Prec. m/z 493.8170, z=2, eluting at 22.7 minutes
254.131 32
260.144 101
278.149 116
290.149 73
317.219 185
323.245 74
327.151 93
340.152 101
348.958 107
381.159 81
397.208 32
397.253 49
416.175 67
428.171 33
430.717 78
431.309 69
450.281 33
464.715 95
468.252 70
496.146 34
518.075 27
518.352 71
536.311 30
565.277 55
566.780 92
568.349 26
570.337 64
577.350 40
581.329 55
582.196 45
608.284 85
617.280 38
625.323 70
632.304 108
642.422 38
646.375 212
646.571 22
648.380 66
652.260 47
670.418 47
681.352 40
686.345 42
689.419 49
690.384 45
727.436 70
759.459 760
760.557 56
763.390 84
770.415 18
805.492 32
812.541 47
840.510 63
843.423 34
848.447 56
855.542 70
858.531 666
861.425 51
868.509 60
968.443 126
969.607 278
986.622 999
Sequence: KVLESIGLK - 99%
Theoretical neutral mass: 985.6172 Da
Precursor mass error: +2.3 ppm
Intensity explained: 49%
Bonds covered: 6 of 8
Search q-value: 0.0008
Protein's organism: Caulobacter vibrioides
Precursor neutral mass: 985.619 Da
Order not shown by the fragments: E4-I6
Ions assigned:
ion	m/z
y3	317.219
b3-H2O	323.245
a6	642.422
y6	646.375
b6	670.418
b7	727.436
y7	759.459
b8	840.510
y8	858.531
precursor	986.622

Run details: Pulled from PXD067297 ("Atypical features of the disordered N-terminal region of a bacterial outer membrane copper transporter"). The sample was sourced from Caulobacter vibrioides NA1000. Conditions of this sample: strain: NA1000; medium: PYE. Cleavage enzyme: trypsin. The measurements were made on timsTOF Pro.